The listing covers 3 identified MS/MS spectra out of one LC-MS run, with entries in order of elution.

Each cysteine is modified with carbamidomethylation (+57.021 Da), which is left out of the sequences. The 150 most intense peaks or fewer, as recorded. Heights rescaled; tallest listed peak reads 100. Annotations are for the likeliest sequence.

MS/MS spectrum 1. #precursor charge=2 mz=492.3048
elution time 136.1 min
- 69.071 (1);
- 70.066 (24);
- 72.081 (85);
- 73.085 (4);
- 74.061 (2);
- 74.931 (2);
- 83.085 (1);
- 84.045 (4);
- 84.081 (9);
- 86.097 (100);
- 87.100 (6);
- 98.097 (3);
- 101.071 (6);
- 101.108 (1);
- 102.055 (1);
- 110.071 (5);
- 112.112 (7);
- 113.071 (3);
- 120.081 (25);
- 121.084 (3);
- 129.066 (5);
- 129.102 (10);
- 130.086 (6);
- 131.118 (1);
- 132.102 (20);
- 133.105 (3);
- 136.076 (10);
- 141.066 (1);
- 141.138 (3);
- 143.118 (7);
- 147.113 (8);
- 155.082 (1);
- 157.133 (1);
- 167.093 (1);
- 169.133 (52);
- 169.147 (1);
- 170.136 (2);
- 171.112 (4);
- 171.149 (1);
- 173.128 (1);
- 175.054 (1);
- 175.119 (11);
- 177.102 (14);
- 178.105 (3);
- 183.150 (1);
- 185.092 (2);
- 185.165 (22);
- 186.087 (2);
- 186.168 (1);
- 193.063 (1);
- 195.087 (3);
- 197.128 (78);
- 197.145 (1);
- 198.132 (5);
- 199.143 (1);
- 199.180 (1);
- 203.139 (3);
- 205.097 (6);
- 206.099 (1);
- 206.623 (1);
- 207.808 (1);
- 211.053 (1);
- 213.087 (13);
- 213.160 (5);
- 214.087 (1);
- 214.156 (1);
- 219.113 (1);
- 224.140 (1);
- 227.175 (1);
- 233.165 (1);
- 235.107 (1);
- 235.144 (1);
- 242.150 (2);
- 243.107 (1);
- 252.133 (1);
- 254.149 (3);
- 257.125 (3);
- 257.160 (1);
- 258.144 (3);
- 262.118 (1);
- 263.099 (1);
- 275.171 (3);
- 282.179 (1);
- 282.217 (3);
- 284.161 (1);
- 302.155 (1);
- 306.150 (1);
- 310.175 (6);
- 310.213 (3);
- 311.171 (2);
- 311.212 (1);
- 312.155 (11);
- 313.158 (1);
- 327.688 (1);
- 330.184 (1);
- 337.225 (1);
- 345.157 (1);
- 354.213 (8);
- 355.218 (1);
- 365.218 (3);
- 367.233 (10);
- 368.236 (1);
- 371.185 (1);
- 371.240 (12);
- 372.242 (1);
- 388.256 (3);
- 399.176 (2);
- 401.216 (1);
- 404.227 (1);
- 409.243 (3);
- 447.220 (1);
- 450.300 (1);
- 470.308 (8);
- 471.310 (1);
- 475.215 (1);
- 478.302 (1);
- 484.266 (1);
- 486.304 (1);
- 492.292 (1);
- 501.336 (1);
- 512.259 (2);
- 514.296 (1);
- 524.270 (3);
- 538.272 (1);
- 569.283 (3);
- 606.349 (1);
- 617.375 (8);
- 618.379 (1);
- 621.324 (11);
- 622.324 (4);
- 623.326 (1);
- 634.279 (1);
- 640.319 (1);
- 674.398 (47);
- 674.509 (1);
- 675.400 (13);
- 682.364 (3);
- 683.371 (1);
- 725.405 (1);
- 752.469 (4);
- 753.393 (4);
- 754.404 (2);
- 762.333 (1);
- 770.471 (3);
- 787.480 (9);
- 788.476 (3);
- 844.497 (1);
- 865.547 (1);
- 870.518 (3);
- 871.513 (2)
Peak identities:
70.07	imm. P
72.08	imm. V
73.09	imm. V M+1
86.10	imm. L/I
87.10	imm. L/I M+1
112.11	a1
120.08	imm. F
121.08	imm. F M+1
143.12	int. GI-28
169.13	a2
170.14	a2 M+1
171.11	int. GI
175.12	y1
177.10	int. GF-28
178.11	int. GF-28 M+1
197.13	b2
198.13	b2 M+1
205.10	int. GF
206.10	int. GF M+1
257.16	y2-17
282.22	a3
310.21	b3
354.21	y3-17
355.22	y3-17 M+1
367.23	b4
368.24	b4 M+1
371.24	y3
372.24	y3 M+1
401.22	int. GFVP
470.31	y4
471.31	y4 M+1
617.38	y5
618.38	y5 M+1
674.40	y6
675.40	y6 M+1
787.48	y7
788.48	y7 M+1
844.50	y8
Assignment: [Delta:H(2)C(2)]-LGIGFVPVR
Confidence in the match: 85%

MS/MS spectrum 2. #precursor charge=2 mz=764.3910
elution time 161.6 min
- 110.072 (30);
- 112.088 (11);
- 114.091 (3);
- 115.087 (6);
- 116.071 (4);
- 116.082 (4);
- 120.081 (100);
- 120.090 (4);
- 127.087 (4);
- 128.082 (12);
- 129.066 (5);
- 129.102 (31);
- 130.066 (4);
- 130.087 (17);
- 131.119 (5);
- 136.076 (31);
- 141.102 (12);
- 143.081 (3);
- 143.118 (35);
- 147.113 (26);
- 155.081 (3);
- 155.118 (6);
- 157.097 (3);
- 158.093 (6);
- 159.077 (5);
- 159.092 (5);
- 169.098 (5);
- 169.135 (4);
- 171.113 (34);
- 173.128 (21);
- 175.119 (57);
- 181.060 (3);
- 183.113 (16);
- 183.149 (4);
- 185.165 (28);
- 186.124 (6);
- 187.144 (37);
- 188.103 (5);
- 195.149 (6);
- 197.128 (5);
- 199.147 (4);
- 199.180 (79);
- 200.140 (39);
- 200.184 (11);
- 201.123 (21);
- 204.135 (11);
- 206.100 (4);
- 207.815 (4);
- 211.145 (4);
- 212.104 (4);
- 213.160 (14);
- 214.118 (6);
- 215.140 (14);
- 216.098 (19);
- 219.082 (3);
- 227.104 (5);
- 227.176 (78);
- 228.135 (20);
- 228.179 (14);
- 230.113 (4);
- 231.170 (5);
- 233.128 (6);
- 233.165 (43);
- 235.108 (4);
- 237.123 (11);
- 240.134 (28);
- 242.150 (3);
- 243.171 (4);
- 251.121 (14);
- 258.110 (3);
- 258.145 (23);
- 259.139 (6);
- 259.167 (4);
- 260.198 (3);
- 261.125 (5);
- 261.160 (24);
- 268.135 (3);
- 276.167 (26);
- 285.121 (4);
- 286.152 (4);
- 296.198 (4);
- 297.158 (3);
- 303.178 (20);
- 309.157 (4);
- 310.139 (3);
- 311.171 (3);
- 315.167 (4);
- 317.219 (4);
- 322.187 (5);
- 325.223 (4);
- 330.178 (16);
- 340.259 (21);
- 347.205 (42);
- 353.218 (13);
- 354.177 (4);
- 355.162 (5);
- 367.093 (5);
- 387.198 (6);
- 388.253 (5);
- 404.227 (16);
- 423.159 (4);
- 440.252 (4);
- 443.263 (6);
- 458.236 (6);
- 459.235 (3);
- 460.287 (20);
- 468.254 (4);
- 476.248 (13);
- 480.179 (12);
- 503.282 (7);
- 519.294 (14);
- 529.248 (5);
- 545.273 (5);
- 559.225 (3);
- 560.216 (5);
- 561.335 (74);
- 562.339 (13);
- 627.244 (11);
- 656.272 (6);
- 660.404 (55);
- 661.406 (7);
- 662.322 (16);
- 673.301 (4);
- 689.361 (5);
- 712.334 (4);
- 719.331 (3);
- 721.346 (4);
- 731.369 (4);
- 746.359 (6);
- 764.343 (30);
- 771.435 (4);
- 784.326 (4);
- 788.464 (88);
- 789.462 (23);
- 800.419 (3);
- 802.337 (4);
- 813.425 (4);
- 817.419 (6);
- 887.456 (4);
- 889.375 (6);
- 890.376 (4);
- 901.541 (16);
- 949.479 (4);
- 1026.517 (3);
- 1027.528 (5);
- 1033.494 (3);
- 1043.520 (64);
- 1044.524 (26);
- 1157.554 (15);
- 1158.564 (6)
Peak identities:
129.10	y1-18
130.09	y1-17
143.12	a2
147.11	y1
159.09	imm. W
171.11	b2
240.13	b3-18
243.17	y2-17
258.15	b3
260.20	y2
353.22	b4-18
388.25	y3
503.28	y4
689.36	y5
817.42	y6
1043.52	y8
1044.52	y8 M+1
1157.55	y9
1158.56	y9 M+1
Assignment: GISLNPEQWN[Deamidated]QLK
Confidence in the match: 90%
Next best: GISLNPEQWNQ[Deamidated]LK (prob. 10%)
These differ only in where the modification sits.

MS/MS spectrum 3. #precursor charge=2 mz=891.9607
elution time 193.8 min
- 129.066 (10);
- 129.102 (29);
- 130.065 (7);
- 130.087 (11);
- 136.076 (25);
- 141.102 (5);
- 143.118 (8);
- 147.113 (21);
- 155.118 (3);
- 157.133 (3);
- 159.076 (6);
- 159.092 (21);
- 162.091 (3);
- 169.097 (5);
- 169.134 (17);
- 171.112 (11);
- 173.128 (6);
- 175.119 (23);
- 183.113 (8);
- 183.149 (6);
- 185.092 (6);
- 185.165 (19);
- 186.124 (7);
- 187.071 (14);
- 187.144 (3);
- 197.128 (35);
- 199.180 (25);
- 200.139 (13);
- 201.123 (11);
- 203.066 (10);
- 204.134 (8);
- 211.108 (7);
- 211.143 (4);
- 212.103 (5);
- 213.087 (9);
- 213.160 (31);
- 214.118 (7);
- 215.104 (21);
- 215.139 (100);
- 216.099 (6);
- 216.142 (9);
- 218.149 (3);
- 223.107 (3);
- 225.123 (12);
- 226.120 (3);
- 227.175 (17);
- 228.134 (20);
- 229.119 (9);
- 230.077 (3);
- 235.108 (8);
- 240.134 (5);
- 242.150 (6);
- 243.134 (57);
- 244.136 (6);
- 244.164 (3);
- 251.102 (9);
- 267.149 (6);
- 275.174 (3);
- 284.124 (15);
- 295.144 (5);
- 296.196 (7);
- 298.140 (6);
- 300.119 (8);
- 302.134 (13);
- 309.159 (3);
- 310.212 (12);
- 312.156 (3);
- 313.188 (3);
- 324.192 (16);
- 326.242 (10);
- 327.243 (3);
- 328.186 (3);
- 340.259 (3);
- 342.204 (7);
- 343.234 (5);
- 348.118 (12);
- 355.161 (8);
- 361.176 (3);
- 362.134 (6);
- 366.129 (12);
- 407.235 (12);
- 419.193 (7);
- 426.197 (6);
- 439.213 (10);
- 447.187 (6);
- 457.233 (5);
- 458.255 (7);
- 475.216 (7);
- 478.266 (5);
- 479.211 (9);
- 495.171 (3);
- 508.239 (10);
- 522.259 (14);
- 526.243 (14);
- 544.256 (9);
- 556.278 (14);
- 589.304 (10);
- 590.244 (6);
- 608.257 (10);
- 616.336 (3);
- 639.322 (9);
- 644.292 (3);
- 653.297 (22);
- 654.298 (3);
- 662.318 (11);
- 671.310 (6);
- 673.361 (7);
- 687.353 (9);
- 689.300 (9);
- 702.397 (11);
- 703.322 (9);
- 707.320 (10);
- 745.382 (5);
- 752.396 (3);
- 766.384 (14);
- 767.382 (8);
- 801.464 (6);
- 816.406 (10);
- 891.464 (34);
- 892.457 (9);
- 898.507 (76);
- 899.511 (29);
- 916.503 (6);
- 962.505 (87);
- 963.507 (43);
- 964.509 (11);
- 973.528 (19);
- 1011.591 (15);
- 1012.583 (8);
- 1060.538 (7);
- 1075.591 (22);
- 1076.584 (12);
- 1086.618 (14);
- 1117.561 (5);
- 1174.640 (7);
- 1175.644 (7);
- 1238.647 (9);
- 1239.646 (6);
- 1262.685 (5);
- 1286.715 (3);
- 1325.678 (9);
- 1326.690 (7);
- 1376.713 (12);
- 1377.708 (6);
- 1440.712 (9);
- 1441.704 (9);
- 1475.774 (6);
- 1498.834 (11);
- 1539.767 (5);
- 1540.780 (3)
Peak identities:
129.10	y1-18
130.09	y1-17
136.08	imm. Y
147.11	y1
215.14	a2
216.14	a2 M+1
225.12	b2-18
243.13	b2
244.14	b2 M+1
284.12	int. VDS-18
302.13	int. VDS
310.21	int. LPV
324.19	b3-18
328.19	int. IVD
342.20	b3
343.23	y3-64
348.12	int. DSY-18
366.13	int. DSY
407.24	y3
439.21	b4-18
457.23	b4
479.21	int. DSYL
522.26	y4
526.24	b5-18
544.26	b5
556.28	int. PVIMD
589.30	y5-64
653.30	y5
654.30	y5 M+1
707.32	b6
766.38	y6
767.38	y6 M+1
898.51	y8-64
899.51	y8-64 M+1
962.51	y8
963.51	y8 M+1
964.51	y8 M+2
1011.59	y9-64
1075.59	y9
1238.65	y10
1239.65	y10 M+1
1325.68	y11
1326.69	y11 M+1
1376.71	y12-64
1377.71	y12-64 M+1
1440.71	y12
1441.70	y12 M+1
1475.77	y13-64
1539.77	y13
1540.78	y13 M+1
Assignment: EIVDSYLPVIMDM[Oxidation]IK with an M+1 precursor
Confidence in the match: 99%

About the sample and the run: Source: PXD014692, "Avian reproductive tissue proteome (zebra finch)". Sample origin: Taeniopygia guttata. Gonads dounced in RIPA buffer, 150 µg protein run on NuPAGE gel, 4 molecular-weight fractions per sample, in-gel trypsin digestion, StageTip desalting; EASY-nLC 1200 C18 215-min gradient, Q Exactive HF Top20 DDA, MaxQuant LFQ. Recorded for this sample: run type: fraction series; extract: RIPA buffer protein extract, SDS-PAGE in-gel tryptic digest. The proteins had been digested by trypsin. Spectra were acquired by HCD fragmentation.